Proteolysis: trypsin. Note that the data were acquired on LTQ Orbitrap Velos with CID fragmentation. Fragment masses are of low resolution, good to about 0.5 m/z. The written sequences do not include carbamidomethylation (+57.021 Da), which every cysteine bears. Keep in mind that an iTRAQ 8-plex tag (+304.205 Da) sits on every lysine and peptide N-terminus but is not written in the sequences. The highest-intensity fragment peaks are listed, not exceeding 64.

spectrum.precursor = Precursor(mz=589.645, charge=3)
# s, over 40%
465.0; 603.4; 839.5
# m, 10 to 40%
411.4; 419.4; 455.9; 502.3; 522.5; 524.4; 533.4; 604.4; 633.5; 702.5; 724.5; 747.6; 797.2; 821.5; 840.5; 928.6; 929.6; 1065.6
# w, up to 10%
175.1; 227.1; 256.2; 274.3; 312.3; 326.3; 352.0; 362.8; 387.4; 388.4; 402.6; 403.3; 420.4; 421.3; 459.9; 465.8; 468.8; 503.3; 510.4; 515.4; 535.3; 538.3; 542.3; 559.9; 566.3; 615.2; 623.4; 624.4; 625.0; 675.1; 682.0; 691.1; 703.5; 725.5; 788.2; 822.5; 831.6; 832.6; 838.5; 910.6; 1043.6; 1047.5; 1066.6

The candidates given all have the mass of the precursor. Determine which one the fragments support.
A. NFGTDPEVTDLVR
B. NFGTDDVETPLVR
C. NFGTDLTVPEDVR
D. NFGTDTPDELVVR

Option A: NFGTDPEVTDLVR. Matched fragment ions of the b and y series: 19 for A, 13 for B, 13 for C and 13 for D.

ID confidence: 99%
Peaks accounted for: y1 (175.1), y2-H2O (256.2), y2 (274.3), y6++ (352.0), y3 (387.4), b1 (419.4), y8-H2O++ (455.9), b6-H2O++ (459.9), y8++ (465.0), b6++ (468.8), y4 (502.3), y4 isotope (503.3), y9++ (522.5), b7-H2O++ (524.4), b7++ (533.4), a2 (538.3), b2 (566.3), y5 (603.4), y5 isotope (604.4), b3 (623.4), b9++ (633.5), y12++ (675.1), b10++ (691.1), y6 (702.5), y6 isotope (703.5), b4 (724.5), b4 isotope (725.5), b11++ (747.6), b12++ (797.2), b5-H2O (821.5), y7 (831.6), y7 isotope (832.6), b5 (839.5), b5 isotope (840.5), y8-H2O (910.6), y8 (928.6), y8 isotope (929.6), y9 (1043.6), b7-H2O (1047.5), b7 (1065.6), b7 isotope (1066.6)